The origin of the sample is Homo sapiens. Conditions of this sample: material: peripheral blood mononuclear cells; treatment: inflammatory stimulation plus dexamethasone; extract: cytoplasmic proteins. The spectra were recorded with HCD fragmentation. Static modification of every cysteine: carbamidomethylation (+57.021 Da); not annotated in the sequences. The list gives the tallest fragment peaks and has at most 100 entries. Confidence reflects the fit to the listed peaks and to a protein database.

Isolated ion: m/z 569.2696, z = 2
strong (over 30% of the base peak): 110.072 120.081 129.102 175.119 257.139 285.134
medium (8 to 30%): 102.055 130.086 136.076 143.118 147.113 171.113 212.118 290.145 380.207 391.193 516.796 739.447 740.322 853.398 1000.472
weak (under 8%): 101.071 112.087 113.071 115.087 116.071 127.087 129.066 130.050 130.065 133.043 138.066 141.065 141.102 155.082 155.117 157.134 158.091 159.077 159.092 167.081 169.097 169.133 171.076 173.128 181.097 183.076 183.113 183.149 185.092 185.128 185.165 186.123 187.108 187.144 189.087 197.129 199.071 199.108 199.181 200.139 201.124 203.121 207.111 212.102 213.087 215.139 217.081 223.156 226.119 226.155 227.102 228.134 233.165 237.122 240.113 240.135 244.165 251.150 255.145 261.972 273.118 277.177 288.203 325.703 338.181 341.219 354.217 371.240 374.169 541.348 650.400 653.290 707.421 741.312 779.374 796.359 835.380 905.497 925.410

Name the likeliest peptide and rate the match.
HFISFDTDR
Estimated confidence: secure
Alternative assignments: -

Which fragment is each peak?
110.072: H immonium, 175.119: y1, 257.139: a2, 285.134: b2, 120.081: F immonium, 853.398: y7, 391.193: y3, 1000.472: y8, 740.322: y6, 380.207: b3-H2O, 290.145: y2, 201.124: internal IS, 173.128: internal IS-CO, 183.113: internal IS-H2O, 158.091: y1-NH3, 217.081: internal DT, 112.087: R-NH3 immonium, 199.071: internal DT-H2O, 653.290: y5, 189.087: internal DT-CO, 273.118: y2-NH3

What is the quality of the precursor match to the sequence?
The m/z should be 569.2698 in theory, so the error is -0.4 ppm.

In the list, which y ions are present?
y1, y2, y3, y5, y6, y7 and y8.

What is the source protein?
Sorcin (SRI, P30626), residues 108 to 116.